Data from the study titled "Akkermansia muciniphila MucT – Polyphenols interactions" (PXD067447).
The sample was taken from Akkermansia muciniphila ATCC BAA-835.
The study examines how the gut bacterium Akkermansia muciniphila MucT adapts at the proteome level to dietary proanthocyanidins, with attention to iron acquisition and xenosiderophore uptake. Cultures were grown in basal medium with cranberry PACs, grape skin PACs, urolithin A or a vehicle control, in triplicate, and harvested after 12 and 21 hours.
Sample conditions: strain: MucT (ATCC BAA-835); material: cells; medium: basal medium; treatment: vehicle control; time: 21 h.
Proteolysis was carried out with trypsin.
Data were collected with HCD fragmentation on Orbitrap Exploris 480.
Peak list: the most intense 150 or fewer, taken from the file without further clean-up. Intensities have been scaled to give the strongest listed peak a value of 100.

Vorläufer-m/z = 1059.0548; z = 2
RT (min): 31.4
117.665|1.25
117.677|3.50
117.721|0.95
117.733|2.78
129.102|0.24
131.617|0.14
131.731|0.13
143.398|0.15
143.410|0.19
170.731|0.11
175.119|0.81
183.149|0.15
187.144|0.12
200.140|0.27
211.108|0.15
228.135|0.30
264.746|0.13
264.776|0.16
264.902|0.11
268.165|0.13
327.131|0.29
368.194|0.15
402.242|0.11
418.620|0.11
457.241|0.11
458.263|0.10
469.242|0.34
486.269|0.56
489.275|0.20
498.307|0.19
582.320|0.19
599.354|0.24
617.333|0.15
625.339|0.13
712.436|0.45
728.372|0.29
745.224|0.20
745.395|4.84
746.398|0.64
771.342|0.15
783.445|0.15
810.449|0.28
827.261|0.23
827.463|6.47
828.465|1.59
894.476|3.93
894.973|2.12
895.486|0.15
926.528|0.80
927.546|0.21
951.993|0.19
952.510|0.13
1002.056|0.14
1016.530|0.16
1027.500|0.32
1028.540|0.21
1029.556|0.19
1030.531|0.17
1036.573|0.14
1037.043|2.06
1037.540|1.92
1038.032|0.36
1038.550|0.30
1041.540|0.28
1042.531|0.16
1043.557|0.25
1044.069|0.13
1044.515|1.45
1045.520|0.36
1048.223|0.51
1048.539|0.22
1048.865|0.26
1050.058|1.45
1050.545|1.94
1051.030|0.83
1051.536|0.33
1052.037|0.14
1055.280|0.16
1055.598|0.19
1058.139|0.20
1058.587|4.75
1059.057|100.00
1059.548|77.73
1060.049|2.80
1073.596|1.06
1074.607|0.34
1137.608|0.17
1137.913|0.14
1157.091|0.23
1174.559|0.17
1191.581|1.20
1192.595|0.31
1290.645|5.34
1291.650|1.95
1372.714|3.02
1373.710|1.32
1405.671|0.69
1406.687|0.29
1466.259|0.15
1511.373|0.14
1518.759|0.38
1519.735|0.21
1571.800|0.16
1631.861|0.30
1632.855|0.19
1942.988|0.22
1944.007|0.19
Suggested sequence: TIDRIIDVFPSDQQSQVR (secure)
Modified residues: none; Monoisotopic mass: 2116.0913 Da; Precursor mass error: +1.8 ppm; Matched intensity: 57%; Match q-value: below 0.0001; Order not fixed by the main ion series: T1-I2, P10-D12, Q16-V17
Matched peaks: 175.119 [y1] | 187.144 [a2] | 200.140 [int. QV-CO] | 228.135 [int. QV] | 402.242 [y3] | 469.242 [b4-NH3] | 486.269 [b4] | 489.275 [y4] | 498.307 [int. IDRI] | 582.320 [b5-NH3] | 599.354 [b5] | 617.333 [y5] | 712.436 [b6] | 728.372 [y6-NH3] | 745.395 [y6] | 746.398 [y6 iso1] | 810.449 [b7-NH3] | 827.463 [b7] | 828.465 [b7 iso1] | 894.476 [y15 2+] | 894.973 [y15 2+ iso1] | 926.528 [b8] | 951.993 [y16 2+] | 1044.515 [y9] | 1045.520 [y9 iso1] | 1050.058 [parent-H2O 2+] | 1050.545 [parent-NH3 2+] | 1055.598 [b9-H2O] | 1059.057 [parent 2+] | 1073.596 [b9] | 1074.607 [b9 iso1] | 1174.559 [y10-NH3] | 1191.581 [y10] | 1290.645 [y11] | 1291.650 [y11 iso1] | 1372.714 [b12] | 1373.710 [b12 iso1] | 1405.671 [y12] | 1518.759 [y13] | 1631.861 [y14] | 1632.855 [y14 iso1] | 1942.988 [b17] | 1944.007 [b17 iso1]